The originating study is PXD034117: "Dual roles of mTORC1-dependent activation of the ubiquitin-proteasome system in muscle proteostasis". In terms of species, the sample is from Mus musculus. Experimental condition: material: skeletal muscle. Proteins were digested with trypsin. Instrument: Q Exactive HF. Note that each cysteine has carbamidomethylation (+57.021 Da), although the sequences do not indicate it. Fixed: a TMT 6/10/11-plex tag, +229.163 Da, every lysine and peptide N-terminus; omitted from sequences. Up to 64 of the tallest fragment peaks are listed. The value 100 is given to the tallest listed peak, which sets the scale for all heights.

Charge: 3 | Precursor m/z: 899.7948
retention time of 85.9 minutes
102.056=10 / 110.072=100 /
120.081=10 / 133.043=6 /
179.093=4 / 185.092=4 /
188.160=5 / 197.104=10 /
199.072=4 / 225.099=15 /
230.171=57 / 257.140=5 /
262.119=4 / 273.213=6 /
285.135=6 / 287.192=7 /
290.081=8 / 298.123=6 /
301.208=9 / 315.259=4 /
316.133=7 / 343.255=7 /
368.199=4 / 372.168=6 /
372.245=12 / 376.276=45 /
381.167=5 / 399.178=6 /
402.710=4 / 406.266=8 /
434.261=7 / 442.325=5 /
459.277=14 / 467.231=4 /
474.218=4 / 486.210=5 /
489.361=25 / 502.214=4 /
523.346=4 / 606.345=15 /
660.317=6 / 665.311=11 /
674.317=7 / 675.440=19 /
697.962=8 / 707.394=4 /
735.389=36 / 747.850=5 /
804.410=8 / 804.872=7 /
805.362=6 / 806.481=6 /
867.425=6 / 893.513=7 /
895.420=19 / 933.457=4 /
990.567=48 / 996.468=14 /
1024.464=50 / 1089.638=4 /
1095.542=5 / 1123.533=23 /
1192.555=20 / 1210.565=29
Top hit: AASFECEVSHFNVPSMWLK
Chance of being right: 99%
Formula: C117[13C]8H187N27[15N]2O33S2; Theoretical neutral mass: 2696.3497 Da; Precursor mass error: +4.8 ppm; Intensity explained: 87%; Cleavages seen: 18 of 18; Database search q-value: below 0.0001
Annotated peaks:
102.056=10 <immonium E> / 110.072=100 <immonium H> /
120.081=10 <immonium F> / 133.043=6 <immonium C(cam)> /
179.093=4 <?> / 185.092=4 <int(PS)> /
188.160=5 <?> / 197.104=10 <int(SH-CO)> /
199.072=4 <?> / 225.099=15 <int(SH)> /
230.171=57 <tag ion> / 257.140=5 <int(HF-CO)> /
262.119=4 <int(FN)> / 273.213=6 <a(1)> /
285.135=6 <int(HF)> / 287.192=7 <?> /
290.081=8 <int(EC)> / 298.123=6 <int(PSM-H2O)> /
301.208=9 <b(1)> / 315.259=4 <?> /
316.133=7 <int(PSM)> / 343.255=7 <?> /
368.199=4 <?> / 372.168=6 <int(SHF)> /
372.245=12 <b(2)> / 376.276=45 <y(1)> /
381.167=5 <?> / 399.178=6 <int(HFN)> /
402.710=4 <?> / 406.266=8 <?> /
434.261=7 <?> / 442.325=5 <?> /
459.277=14 <b(3)> / 467.231=4 <?> /
474.218=4 <?> / 486.210=5 <int(SHFN)> /
489.361=25 <y(2)> / 502.214=4 <int(PSMW)> /
523.346=4 <?> / 606.345=15 <b(4)> /
660.317=6 <?> / 665.311=11 <b(10)-H2O^2> /
674.317=7 <b(10)^2> / 675.440=19 <y(3)> /
697.962=8 <?> / 707.394=4 <a(5)> /
735.389=36 <b(5)> / 747.850=5 <b(11)^2> /
804.410=8 <?> / 804.872=7 <b(12)^2> /
805.362=6 <?> / 806.481=6 <y(4)> /
867.425=6 <a(6)> / 893.513=7 <y(5)> /
895.420=19 <b(6)> / 933.457=4 <?> /
990.567=48 <y(6)> / 996.468=14 <a(7)> /
1024.464=50 <b(7)> / 1089.638=4 <y(7)> /
1095.542=5 <a(8)> / 1123.533=23 <b(8)> /
1192.555=20 <b(9)-H2O> / 1210.565=29 <b(9)>